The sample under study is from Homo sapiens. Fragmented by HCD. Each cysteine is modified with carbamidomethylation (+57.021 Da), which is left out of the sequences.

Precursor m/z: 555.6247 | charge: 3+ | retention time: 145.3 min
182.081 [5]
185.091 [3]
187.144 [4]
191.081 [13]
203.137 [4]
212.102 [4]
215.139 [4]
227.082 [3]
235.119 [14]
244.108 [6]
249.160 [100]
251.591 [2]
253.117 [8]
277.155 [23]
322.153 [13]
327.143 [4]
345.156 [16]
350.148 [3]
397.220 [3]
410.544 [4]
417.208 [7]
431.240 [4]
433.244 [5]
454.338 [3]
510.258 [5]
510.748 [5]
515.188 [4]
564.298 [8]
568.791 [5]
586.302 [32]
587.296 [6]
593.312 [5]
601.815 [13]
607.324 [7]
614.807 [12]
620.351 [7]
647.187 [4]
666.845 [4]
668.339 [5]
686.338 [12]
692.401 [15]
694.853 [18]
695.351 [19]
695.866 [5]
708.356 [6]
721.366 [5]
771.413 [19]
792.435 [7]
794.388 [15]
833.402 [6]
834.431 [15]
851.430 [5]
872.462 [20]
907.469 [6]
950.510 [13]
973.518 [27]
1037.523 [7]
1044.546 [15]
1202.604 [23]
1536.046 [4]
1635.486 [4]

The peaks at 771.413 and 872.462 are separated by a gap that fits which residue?
The residue matching the gap of 101.049 is threonine (T), residue mass 101.048.

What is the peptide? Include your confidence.
IYWGTATTGKPHVAY (firm)

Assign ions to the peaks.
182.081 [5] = y1
185.091 [3] = n/a
187.144 [4] = n/a
191.081 [13] = n/a
203.137 [4] = n/a
212.102 [4] = n/a
215.139 [4] = n/a
227.082 [3] = n/a
235.119 [14] = int(PH)
244.108 [6] = int(WG)
249.160 [100] = a2
251.591 [2] = n/a
253.117 [8] = y2
277.155 [23] = b2
322.153 [13] = int(YW-CO)
327.143 [4] = n/a
345.156 [16] = int(WGT)
350.148 [3] = int(YW)
397.220 [3] = n/a
410.544 [4] = n/a
417.208 [7] = n/a
431.240 [4] = n/a
433.244 [5] = n/a
454.338 [3] = n/a
510.258 [5] = n/a
510.748 [5] = n/a
515.188 [4] = n/a
564.298 [8] = y11-H2O++
568.791 [5] = n/a
586.302 [32] = y5
587.296 [6] = n/a
593.312 [5] = n/a
601.815 [13] = y12++
607.324 [7] = n/a
614.807 [12] = n/a
620.351 [7] = n/a
647.187 [4] = n/a
666.845 [4] = n/a
668.339 [5] = n/a
686.338 [12] = y13-NH3++
692.401 [15] = n/a
694.853 [18] = y13++
695.351 [19] = y13++ isotope
695.866 [5] = n/a
708.356 [6] = n/a
721.366 [5] = n/a
771.413 [19] = y7
792.435 [7] = n/a
794.388 [15] = n/a
833.402 [6] = n/a
834.431 [15] = n/a
851.430 [5] = n/a
872.462 [20] = y8
907.469 [6] = n/a
950.510 [13] = n/a
973.518 [27] = y9
1037.523 [7] = n/a
1044.546 [15] = y10
1202.604 [23] = y12
1536.046 [4] = n/a
1635.486 [4] = n/a

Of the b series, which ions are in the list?
b2.

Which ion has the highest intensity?
Assignment for m/z 249.160: a2, i.e. the first 2 residues (IY), charge 1+, minus CO.